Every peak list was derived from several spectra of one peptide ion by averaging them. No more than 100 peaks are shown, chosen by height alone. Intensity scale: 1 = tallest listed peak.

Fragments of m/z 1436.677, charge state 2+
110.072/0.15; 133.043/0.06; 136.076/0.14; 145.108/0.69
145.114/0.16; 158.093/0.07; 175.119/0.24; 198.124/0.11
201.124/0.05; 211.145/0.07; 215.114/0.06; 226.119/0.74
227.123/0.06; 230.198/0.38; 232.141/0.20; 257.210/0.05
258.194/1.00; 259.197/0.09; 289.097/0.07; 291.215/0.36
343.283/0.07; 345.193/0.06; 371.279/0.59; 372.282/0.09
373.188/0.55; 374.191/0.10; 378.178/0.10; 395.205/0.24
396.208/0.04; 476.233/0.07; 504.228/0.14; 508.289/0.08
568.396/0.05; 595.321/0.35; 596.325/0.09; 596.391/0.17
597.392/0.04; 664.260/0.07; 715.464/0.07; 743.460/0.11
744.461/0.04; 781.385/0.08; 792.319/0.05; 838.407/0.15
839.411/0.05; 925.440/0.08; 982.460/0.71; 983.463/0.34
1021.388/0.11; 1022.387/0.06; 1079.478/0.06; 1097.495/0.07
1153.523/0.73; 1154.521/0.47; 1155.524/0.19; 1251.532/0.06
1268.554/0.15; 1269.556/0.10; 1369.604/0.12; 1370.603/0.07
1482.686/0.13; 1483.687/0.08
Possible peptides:
  [iTRAQ4plex]-IIPQFMC[Carbamidomethyl]QGGDITNGNGSGGESIYGR [0.99]
PTMs: an iTRAQ 4-plex tag on the N-terminus and carbamidomethylation on C7
Calculated monoisotopic mass: 2871.3402 Da
Explained intensity: 85%
Bonds covered: 14 of 25
Order not shown by the fragments: P3-Q4, M6-N14, G15-N16, G20-E21
Identified fragments: y(1)+ +R = 175.119, y(2)+ +G = 232.141, y(3)+ +Y = 395.205, y(4)+ +I = 508.289, y(5)+ +S = 595.321, y(7)+ +GE = 781.385, y(8)+ +G = 838.407, y(9)+ +S = 925.440, y(10)+ +G = 982.460, y(12)+ +GN = 1153.523, b(1)+ +[iTRAQ4plex]-I = 258.194, b(2)+ +I = 371.279, b(4)+ +PQ = 596.391, b(5)+ +F = 743.460, y(1)-NH3+ = 158.093, y(2)-NH3+ = 215.114, y(3)-NH3+ = 378.178, y(11)-NH3+ = 1079.478, a(1)+ = 230.198, a(2)+ = 343.283, a(4)+ = 568.396, a(5)+ = 715.464, int PQ-CO = 198.124, int SI = 201.124, int IP = 211.145, int PQ = 226.119, int C[Carbamidomethyl]Q = 289.097, int PQF = 373.188, int PQFM = 504.228, int PQFMC[Carbamidomethyl] = 664.260, int PQFMC[Carbamidomethyl]Q = 792.319, C(cam) immonium = 133.043, Y immonium = 136.076, tag ion = 145.108, int PQ iso1 = 227.123, b(1)+ iso1 = 259.197, b(2)+ iso1 = 372.282, int PQF iso1 = 374.191, y(3)+ iso1 = 396.208, y(5)+ iso1 = 596.325, b(4)+ iso1 = 597.392, b(5)+ iso1 = 744.461, y(8)+ iso1 = 839.411, y(10)+ iso1 = 983.463, y(12)+ iso1 = 1154.521, y(12)+ iso2 = 1155.524

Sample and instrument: Material from Plasmodium falciparum was analysed. Fragmentation = HCD.